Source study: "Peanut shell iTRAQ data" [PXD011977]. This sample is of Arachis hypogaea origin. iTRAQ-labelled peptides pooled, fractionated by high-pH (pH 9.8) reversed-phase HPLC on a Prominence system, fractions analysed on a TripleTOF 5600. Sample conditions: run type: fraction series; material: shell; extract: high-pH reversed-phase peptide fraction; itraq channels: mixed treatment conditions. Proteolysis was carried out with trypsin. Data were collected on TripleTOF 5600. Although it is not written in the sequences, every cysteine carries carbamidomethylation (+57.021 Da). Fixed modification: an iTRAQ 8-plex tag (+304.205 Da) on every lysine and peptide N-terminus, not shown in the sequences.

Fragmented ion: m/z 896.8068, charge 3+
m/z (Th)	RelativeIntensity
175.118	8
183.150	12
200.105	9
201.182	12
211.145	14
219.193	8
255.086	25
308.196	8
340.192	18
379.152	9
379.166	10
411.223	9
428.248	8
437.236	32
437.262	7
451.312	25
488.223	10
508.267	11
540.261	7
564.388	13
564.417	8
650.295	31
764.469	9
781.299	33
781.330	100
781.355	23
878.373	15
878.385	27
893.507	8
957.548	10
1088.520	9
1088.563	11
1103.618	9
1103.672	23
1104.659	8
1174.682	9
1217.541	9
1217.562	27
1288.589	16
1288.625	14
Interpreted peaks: 451.31 y1; 564.39 y2; 764.47 y4; 893.51 y5; 1103.67 y7; 1174.68 y8; 650.30 b3; 781.33 b4; 878.39 b5; 1088.52 b7; 1217.56 b8; 1288.59 b9; 183.15 int. PI-CO; 211.15 int. PI; 308.20 int. PPI; 411.22 int. PIEA; 437.24 int. PPIE; 508.27 int. PPIEA; 540.26 int. PLEAE; 1104.66 y7 13C
Interpretation: DDDMPPIEAILAPLEAELK (prob. 99%)
Modified residues: only the fixed ones
Elemental formula: C106[13C]14H198N26[15N]2O38S
Precursor mass error: -21.1 ppm
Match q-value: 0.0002
Residues whose order the peaks leave open: D1-D3, P6-I7, P13-L14, A16-E17